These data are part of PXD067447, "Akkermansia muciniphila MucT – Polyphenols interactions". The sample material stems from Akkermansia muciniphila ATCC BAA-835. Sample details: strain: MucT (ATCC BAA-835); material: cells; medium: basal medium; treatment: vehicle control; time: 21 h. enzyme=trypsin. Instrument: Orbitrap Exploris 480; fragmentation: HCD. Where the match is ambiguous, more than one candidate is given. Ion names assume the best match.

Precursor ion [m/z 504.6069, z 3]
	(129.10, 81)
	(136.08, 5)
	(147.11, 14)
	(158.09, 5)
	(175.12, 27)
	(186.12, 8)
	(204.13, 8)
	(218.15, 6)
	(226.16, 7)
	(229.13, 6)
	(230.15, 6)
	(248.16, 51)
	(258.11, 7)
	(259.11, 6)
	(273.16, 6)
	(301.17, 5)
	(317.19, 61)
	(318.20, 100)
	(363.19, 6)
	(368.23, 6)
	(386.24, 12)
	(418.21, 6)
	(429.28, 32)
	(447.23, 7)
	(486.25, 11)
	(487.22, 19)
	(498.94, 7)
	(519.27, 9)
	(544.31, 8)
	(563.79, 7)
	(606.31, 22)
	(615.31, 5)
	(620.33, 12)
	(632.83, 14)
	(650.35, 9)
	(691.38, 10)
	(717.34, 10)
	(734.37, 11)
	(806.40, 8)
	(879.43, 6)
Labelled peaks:
147.11  y1
248.16  y2
363.19  y3
519.27  y5
606.31  y6
734.37  y7
563.79  y10 2+
620.33  y11 2+
273.16  b3
386.24  b4
650.35  b6
632.83  b12 2+
129.10  y1-H2O
230.15  y2-H2O
717.34  y7-NH3
368.23  b4-H2O
498.94  prec-NH3 3+
136.08  Y immonium
Assignment: SGKLTYKQSGVDTK
Confidence: 0.99
Competing matches: none
PTMs: none; Elemental formula: C65H110N18O23; Bonds covered: 9 of 13; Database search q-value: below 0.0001; Source protein: Phosphoribosylformylglycinamidine cyclo-ligase (Amuc_0457, B2UNI3); Position in protein: 2-15; Organism: Akkermansia muciniphila
Likely also present: GGSDFDPKGK (2+), giving y2 204.13, y4 429.28, y5 544.31, y6 691.38, y7 806.40